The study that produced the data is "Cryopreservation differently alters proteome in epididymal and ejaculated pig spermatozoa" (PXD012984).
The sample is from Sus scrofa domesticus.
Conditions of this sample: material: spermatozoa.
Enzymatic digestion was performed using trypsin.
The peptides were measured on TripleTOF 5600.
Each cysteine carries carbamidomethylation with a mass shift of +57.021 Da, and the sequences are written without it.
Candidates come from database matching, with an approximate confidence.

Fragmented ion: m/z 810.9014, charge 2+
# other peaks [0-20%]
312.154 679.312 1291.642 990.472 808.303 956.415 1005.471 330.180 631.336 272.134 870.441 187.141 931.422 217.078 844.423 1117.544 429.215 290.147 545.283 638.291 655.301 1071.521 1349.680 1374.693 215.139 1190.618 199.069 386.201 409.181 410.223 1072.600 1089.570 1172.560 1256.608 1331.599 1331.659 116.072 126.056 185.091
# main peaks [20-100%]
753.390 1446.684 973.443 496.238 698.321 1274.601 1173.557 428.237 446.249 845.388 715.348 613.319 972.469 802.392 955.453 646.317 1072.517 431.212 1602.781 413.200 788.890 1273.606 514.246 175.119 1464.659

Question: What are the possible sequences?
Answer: DTITTVQFPGDRDR (99%)

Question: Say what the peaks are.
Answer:
m/z 175.119: y1+
m/z 199.069: b2-H2O+
m/z 215.139: int(TI)
m/z 217.078: b2+
m/z 272.134: y2-H2O+
m/z 290.147: y2+
m/z 312.154: b3-H2O+
m/z 413.200: b4-H2O+
m/z 428.237: y3-H2O+
m/z 429.215: y3-NH3+
m/z 431.212: b4+
m/z 446.249: y3+
m/z 514.246: b5-H2O+
m/z 545.283: y9++
m/z 613.319: b6-H2O+
m/z 631.336: b6+
m/z 646.317: y11++
m/z 698.321: y6-NH3+
m/z 715.348: y6+
m/z 753.390: y13++
m/z 802.392: parent-NH3++
m/z 845.388: y7-NH3+
m/z 972.469: y8-H2O+
m/z 973.443: y8-NH3+
m/z 990.472: y8+
m/z 1071.521: y9-H2O+
m/z 1072.517: y9-NH3+
m/z 1172.560: y10-H2O+
m/z 1173.557: y10-NH3+
m/z 1273.606: y11-H2O+
m/z 1274.601: y11-NH3+
m/z 1291.642: y11+
m/z 1331.659: b12+
m/z 1446.684: b13+